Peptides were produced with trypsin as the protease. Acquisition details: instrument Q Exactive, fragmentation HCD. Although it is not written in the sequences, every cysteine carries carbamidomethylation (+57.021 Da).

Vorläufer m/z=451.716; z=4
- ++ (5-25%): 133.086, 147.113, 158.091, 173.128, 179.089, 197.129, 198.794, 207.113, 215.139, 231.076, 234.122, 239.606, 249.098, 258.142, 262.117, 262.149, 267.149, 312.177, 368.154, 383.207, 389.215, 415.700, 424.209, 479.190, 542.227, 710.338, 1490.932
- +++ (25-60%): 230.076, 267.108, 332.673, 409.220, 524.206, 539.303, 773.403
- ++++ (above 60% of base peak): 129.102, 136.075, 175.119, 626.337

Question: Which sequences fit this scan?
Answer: HETSSIDNFFSGVAHR, 99%

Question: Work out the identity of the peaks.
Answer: 158.091 y1-NH3, 175.119 y1, 230.076 DN internal, 234.122 NF-CO internal, 249.098 b2-H2O, 262.117 NF internal, 267.108 b2, 312.177 y2, 368.154 b3, 524.206 b5-H2O, 539.303 y5, 626.337 y6, 710.338 y13-NH3^2, 773.403 y7

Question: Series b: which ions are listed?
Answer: b2 and b3.

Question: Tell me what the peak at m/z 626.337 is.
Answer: Identity of m/z 626.337: y6 - the last 6 residues (SGVAHR), charge 1+.